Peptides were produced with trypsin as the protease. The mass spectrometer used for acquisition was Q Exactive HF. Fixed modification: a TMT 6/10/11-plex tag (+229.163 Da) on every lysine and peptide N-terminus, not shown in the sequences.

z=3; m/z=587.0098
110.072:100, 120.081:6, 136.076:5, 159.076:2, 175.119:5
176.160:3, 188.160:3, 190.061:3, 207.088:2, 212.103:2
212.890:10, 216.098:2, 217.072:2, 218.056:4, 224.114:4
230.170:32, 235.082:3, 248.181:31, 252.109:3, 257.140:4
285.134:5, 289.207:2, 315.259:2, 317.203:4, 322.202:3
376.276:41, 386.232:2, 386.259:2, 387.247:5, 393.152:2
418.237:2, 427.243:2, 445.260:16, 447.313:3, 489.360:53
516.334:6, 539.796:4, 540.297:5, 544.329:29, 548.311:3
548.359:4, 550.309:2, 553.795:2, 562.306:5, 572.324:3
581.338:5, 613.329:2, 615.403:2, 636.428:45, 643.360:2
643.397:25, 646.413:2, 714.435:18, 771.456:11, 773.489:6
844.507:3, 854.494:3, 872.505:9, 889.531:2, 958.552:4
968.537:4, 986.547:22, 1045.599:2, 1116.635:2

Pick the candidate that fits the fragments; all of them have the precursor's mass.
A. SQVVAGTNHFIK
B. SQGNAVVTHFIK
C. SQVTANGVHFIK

Option A. How many b and y ions does each candidate match? 16 for A, 9 for B and 10 for C.

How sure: 99%
Labelled peaks:
H immonium 110.072
F immonium 120.081
internal GT 159.076
internal TN 216.098
internal NH-CO 224.114
whole tag 230.170
internal NH 252.109
internal HF-CO 257.140
internal HF 285.134
a1 289.207
b1 317.203
y1 376.276
y4++ 387.247
b2 445.260
y2 489.360
a3 516.334
b3 544.329
y8-NH3++ 550.309
b9-NH3++ 553.795
b9++ 562.306
prec-NH3+++ 581.338
a4 615.403
y3 636.428
b4 643.397
b5 714.435
b6 771.456
y4 773.489
a7 844.507
b7-H2O 854.494
b7 872.505
a8 958.552
b8-H2O 968.537
b8 986.547
y7 1045.599
y8 1116.635